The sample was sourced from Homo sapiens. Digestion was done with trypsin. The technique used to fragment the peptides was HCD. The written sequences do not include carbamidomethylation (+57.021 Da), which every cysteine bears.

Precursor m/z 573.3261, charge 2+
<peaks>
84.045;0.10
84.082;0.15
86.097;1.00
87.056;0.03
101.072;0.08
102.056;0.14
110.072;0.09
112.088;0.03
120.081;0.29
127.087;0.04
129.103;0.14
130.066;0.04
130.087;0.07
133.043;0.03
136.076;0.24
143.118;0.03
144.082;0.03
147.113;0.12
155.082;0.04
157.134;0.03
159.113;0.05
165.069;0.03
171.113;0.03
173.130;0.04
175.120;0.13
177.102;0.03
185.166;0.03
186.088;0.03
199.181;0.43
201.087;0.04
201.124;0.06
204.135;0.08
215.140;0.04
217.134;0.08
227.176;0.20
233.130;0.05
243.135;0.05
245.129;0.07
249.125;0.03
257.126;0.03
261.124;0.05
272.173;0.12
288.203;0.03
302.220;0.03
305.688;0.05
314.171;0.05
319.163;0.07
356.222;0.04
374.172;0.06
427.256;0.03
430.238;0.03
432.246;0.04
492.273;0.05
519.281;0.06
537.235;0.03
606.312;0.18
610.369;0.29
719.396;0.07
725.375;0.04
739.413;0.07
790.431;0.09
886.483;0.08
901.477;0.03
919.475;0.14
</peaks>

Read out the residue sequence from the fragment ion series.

The precursor ion (m/z 573.3261, charge 2+) has a neutral mass of 1144.638 Da.

y series, read from the C-terminus, beginning at water plus a proton (19.018):
y1 147.113: +128.095 = K
y2 204.135: +57.022 = G
y3 319.163: +115.028 = D
y4 432.246: +113.083 = L/I
y5 519.281: +87.035 = S
y6 606.312: +87.031 = S
y7 719.396: +113.084 = L/I
y8 790.431: +71.035 = A
y9 919.475: +129.044 = E
Step from the final y ion to the whole peptide (MH+): 226.17 = a gap consistent with L/I + L/I

Series: b; read from: N-terminus; start: a proton (1.007):
b2 227.176: +226.169 = a gap consistent with L/I + L/I
b3 356.222: +129.046 = E
b4 427.256: +71.034 = A

Sequence with mass gaps: (226.169 Da)EALSSLDGK. L is written for L/I.

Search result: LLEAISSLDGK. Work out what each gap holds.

Gap 226.169 -> LL (226.168)
Total: 1144.634 Da calculated, 1144.638 Da from the precursor.

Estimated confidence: near certain, 99%
Fragment assignments: 147.11 is y1 +K | 204.14 is y2 +G | 319.16 is y3 +D | 432.25 is y4 +L | 519.28 is y5 +S | 606.31 is y6 +S | 719.40 is y7 +I | 790.43 is y8 +A | 919.48 is y9 +E | 227.18 is b2 +LL | 356.22 is b3 +E | 427.26 is b4 +A | 129.10 is y1-H2O | 130.09 is y1-NH3 | 901.48 is y9-H2O | 199.18 is a2 | 173.13 is internal IS-CO | 201.09 is internal EA | 201.12 is internal IS | 215.14 is internal LE-CO | 243.14 is internal LE | 314.17 is internal LEA | 84.05 is immonium E-H2O | 84.08 is immonium K-NH3 | 86.10 is immonium L/I | 102.06 is immonium E
Further peaks fit a co-eluting peptide: YPFEPPQIR/2 at m/z 573.80, with 175.12 is y1 | 261.12 is b2 | 288.20 is y2 | 537.24 is b4 | 610.37 is y5 | 739.41 is y6 | 886.48 is y7